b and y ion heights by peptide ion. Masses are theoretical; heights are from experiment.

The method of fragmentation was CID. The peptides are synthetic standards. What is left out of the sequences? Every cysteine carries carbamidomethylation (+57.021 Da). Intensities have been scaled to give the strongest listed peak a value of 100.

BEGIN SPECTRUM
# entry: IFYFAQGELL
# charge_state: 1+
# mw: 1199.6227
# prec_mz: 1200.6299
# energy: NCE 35
"mz","intensity %","assignment"
"559.309","5","y5"
"630.346","4","y6"
"642.329","3","b5"
"770.387","11","b6"
"777.414","3","y7"
"827.409","4","b7"
"940.477","8","y8"
"956.451","38","b8"
"1069.535","100","b9"
"1087.546","2","y9"
END SPECTRUM

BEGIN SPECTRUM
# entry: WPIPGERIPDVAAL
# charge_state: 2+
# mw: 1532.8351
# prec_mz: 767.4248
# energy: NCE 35
"mz","intensity %","assignment"
"274.176","2","y3"
"284.139","6","b2"
"397.223","43","b3"
"494.276","2","b4"
"520.790","1","y10^2+"
"523.793","1","b9^2+"
"551.298","3","b5"
"569.317","10","y11^2+"
"581.306","11","b10^2+"
"585.324","8","y6"
"625.859","9","y12^2+"
"630.840","6","b11^2+"
"666.359","26","b12^2+"
"674.385","7","y13^2+"
"680.340","8","b6"
"698.408","6","y7"
"701.878","36","b13^2+"
"836.441","2","b7"
"854.509","5","y8"
"949.525","8","b8"
"983.552","2","y9"
"1040.573","3","y10"
"1137.626","100","y11"
"1161.605","3","b10"
"1250.710","8","y12"
"1260.674","5","b11"
"1331.711","2","b12"
"1347.763","2","y13"
END SPECTRUM

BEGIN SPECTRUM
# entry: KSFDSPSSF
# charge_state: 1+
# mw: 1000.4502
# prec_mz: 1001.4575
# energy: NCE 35
"mz","intensity %","assignment"
"340.150","1","y3"
"363.203","10","b3"
"437.203","84","y4"
"478.230","100","b4"
"524.235","60","y5"
"565.262","78","b5"
"639.262","5","y6"
"662.314","14","b6"
"749.346","32","b7"
"786.330","22","y7"
"836.378","90","b8"
"873.362","37","y8"
END SPECTRUM

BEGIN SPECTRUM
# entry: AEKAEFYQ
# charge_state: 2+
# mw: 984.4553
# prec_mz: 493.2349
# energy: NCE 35
"mz","intensity %","assignment"
"147.076","22","y1"
"201.087","18","b2"
"310.140","54","y2"
"329.182","10","b3"
"393.195","1","y6^2+"
"400.219","13","b4"
"420.200","7","b7^2+"
"457.208","55","y3"
"457.716","14","y7^2+"
"529.262","63","b5"
"586.251","11","y4"
"657.288","22","y5"
"676.330","53","b6"
"785.383","54","y6"
"839.393","100","b7"
"914.425","2","y7"
END SPECTRUM